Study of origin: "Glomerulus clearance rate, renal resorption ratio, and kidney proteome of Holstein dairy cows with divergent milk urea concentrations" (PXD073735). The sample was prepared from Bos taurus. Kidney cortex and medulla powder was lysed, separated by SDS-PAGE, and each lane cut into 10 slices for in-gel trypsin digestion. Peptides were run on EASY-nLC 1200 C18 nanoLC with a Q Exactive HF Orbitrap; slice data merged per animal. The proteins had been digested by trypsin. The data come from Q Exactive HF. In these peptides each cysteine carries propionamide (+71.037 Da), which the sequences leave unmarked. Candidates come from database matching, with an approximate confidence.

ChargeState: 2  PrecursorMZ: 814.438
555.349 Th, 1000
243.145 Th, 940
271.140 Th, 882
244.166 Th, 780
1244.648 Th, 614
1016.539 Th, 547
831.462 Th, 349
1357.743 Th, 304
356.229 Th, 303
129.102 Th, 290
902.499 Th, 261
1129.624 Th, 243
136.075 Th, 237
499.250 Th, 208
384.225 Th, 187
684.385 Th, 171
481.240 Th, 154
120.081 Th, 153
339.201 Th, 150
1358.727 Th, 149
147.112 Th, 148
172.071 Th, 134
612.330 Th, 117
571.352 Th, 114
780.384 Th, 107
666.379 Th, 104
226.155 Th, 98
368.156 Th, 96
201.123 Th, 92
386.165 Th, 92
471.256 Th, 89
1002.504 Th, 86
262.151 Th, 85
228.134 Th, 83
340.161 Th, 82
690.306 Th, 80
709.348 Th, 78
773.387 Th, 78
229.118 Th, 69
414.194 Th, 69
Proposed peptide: GGGVIDLNAFEPTLPK, almost certain
PTMs: none
Chemical formula: C74H118N18O23
Explained intensity: 87%
Bonds covered: 11 of 15
Assignments: 147.112 = y1+ | 244.166 = y2+ | 555.349 = y5+ | 684.385 = y6+ | 831.462 = y7+ | 902.499 = y8+ | 1016.539 = y9+ | 1129.624 = y10+ | 1244.648 = y11+ | 1357.743 = y12+ | 172.071 = b3+ | 271.140 = b4+ | 384.225 = b5+ | 499.250 = b6+ | 612.330 = b7+ | 129.102 = y1-H2O+ | 226.155 = y2-H2O+ | 666.379 = y6-H2O+ | 481.240 = b6-H2O+ | 709.348 = b8-NH3+ | 780.384 = b9-NH3+ | 243.145 = a4+ | 356.229 = a5+ | 471.256 = a6+ | 201.123 = internal ID-CO | 228.134 = internal LN | 229.118 = internal ID | 120.081 = Imm-F